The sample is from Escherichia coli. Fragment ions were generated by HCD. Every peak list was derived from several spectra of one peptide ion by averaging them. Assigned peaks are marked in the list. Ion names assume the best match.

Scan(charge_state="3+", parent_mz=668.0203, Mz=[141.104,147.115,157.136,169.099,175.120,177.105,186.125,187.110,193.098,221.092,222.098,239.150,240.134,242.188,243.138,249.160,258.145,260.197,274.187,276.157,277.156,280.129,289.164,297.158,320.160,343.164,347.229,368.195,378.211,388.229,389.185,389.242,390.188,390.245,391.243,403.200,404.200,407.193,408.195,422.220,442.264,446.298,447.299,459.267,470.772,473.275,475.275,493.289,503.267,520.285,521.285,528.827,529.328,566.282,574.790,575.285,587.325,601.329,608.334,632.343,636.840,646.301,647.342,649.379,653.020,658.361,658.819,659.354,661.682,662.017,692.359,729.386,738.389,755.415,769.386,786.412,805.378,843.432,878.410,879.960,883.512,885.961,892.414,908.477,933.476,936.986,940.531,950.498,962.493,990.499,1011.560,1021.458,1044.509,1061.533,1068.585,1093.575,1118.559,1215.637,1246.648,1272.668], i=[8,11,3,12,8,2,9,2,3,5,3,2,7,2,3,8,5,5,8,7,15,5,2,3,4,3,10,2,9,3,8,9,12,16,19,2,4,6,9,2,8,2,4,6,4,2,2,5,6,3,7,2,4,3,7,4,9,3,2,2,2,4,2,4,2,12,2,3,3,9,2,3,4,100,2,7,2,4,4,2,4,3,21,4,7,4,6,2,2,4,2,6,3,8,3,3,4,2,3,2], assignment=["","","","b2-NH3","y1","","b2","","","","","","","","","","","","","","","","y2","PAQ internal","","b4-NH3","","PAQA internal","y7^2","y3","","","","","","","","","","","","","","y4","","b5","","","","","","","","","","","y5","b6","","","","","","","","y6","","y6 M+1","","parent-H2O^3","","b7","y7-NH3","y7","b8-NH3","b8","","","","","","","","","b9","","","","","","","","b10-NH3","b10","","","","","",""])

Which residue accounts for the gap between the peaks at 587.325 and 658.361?
A residue mass of 71.037, that of alanine (A), matches the observed gap of 71.036.

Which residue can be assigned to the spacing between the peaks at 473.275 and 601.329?
Subtraction gives 128.054, which matches the residue mass of glutamine (Q) (128.059).

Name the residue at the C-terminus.
Arginine (R).

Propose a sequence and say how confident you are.
KGSSLQQGFQK(+58.01)PAQAVNR - firm

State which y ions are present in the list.
y1, y2, y3, y4, y5, y6 and y7.

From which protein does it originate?
Translation initiation factor IF-2 (infB, P0A705), residues 291 to 308.